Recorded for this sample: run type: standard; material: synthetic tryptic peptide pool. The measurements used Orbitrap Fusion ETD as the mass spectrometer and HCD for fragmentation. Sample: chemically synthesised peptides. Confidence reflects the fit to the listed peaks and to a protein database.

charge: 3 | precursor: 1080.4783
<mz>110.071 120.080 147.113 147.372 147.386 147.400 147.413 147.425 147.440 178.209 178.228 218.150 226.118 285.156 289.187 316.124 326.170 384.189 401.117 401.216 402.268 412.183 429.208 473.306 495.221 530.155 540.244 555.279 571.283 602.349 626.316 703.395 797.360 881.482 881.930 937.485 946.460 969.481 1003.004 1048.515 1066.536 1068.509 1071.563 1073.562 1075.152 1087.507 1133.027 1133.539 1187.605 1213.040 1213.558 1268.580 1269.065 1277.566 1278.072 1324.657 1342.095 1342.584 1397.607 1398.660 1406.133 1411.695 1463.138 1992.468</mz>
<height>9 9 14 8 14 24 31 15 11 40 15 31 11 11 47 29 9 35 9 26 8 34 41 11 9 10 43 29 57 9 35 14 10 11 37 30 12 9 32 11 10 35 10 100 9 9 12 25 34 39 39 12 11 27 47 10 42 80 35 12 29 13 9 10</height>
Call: GSGNLQEEC[+57.0215]EMLEGFFSHNPC[+57.0215]LTEAIAAK (90%)
Formula: C137H211N37O48S3 | Theoretical neutral mass: 3238.4369 Da | Cleavages seen: 21 of 28 | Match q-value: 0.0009 | Measured neutral mass: 3238.413 Da | Order not fixed by the main ion series: G1-N4, G14-F16, P20-L22
Marked peaks:
147.113	y1
218.150	y2
289.187	y3
402.268	y4
473.306	y5
602.349	y6
703.395	y7
1073.562	y10
1187.605	y11
1324.657	y12
1411.695	y13
881.930	y16(2+)
946.460	y17(2+)
1003.004	y18(2+)
1068.509	y19(2+)
1133.027	y20(2+)
1213.040	y21(2+)
1277.566	y22(2+)
1342.095	y23(2+)
1406.133	y24(2+)
316.124	b4
429.208	b5
1268.580	y22-H2O(2+)
1397.607	y24-NH3(2+)
412.183	b5-NH3
540.244	b6-NH3
401.216	a5
285.156	int GNL
110.071	immonium H
120.080	immonium F
1133.539	y20(2+) M+1
1213.558	y21(2+) M+1
1269.065	y22-H2O(2+) M+1
1278.072	y22(2+) M+1
1342.584	y23(2+) M+1